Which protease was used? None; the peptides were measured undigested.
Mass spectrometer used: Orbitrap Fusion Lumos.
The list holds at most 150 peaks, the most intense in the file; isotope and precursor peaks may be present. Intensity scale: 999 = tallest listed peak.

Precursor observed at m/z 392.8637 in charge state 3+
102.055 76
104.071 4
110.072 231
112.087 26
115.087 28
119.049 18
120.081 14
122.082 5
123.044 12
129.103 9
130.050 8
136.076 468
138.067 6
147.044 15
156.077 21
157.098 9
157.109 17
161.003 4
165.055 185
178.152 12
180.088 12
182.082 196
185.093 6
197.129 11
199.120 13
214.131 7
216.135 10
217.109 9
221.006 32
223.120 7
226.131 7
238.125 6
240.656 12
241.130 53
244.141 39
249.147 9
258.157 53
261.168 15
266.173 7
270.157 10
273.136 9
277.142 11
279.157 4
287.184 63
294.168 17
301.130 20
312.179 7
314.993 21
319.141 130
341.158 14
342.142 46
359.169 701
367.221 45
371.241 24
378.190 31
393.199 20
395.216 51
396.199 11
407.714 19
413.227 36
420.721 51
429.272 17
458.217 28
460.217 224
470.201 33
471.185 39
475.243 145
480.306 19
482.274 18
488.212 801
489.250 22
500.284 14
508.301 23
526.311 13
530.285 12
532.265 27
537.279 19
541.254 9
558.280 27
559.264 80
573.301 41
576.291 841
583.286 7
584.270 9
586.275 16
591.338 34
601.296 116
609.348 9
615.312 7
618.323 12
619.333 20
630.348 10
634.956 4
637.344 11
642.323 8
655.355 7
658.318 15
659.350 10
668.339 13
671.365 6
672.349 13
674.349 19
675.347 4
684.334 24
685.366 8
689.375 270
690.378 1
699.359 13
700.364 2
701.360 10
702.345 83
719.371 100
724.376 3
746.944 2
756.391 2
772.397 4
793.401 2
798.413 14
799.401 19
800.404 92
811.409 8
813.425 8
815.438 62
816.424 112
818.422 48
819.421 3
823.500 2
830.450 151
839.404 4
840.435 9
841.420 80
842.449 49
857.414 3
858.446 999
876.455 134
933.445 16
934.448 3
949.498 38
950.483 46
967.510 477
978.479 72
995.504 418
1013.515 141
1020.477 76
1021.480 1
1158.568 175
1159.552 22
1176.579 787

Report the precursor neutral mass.
First m/z − 1.00728, then × 3: 1175.569 Da.

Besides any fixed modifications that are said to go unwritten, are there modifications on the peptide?
Modifications to report: none.

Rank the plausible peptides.
#1 RSDELTRHY, probability 99%

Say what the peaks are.
182.08 y1; 319.14 y2; 475.24 y3; 238.13 y3++; 576.29 y4; 689.38 y5; 818.42 y6; 933.45 y7; 1020.48 y8; 244.14 b2; 359.17 b3; 180.09 b3++; 488.21 b4; 601.30 b5; 702.35 b6; 858.45 b7; 995.50 b8; 301.13 y2-H2O; 458.22 y3-NH3; 558.28 y4-H2O; 559.26 y4-NH3; 671.37 y5-H2O; 672.35 y5-NH3; 800.40 y6-H2O; 226.13 b2-H2O; 341.16 b3-H2O; 342.14 b3-NH3; 470.20 b4-H2O; 471.19 b4-NH3; 583.29 b5-H2O; 584.27 b5-NH3; 684.33 b6-H2O; 840.44 b7-H2O; 841.42 b7-NH3; 420.72 b7-H2O++; 978.48 b8-NH3; 489.25 b8-H2O++; 460.22 a4; 573.30 a5; 674.35 a6; 830.45 a7; 967.51 a8; 1176.58 parent; 258.16 int TR; 266.17 int RH-CO; 294.17 int RH; 371.24 int LTR; 395.22 int TRH; 500.28 int ELTR; 508.30 int LTRH; 102.06 E immonium; 110.07 H immonium; 112.09 R-NH3 immonium; 136.08 Y immonium; 675.35 a6 iso1; 690.38 y5 iso1; 819.42 y6 iso1; 934.45 y7 iso1; 1021.48 y8 iso1

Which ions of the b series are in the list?
b2, b3, b4, b5, b6, b7 and b8.